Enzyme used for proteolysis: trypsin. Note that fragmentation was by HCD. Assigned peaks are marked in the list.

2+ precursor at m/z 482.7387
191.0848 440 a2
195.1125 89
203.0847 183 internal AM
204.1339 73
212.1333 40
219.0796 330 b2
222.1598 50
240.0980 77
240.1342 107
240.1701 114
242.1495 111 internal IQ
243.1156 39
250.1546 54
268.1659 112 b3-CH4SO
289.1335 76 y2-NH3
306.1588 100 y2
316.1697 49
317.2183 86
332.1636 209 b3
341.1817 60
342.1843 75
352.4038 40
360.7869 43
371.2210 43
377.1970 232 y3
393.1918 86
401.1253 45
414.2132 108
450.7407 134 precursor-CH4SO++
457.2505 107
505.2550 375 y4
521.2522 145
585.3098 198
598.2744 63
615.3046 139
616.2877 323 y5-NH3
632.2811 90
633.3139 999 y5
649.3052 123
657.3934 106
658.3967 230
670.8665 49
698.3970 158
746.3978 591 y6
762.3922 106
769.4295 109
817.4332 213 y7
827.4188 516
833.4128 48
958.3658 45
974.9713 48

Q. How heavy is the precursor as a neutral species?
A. From (m/z − 1.00728) × 2 we get 963.463 Da.

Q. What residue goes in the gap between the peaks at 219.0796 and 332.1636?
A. The gap amounts to 113.0840; the matching residue is leucine or isoleucine (L/I) at residue mass 113.0841.

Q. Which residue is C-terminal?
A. Arginine, written R.

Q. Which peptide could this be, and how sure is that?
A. M[Oxidation]AIQQAMR
Est. probability: 0.99

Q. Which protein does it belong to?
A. Small ribosomal subunit protein uS3 (rpsC, Q8KAH8), residues 138 to 145.

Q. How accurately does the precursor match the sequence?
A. The calculated m/z comes out at 482.7388, for an error of -0.2 ppm.

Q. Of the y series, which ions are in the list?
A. y2, y3, y4, y5, y6 and y7.

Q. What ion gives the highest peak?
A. m/z 633.3139, ion y5, the last 5 residues (QQAMR), charge 1+.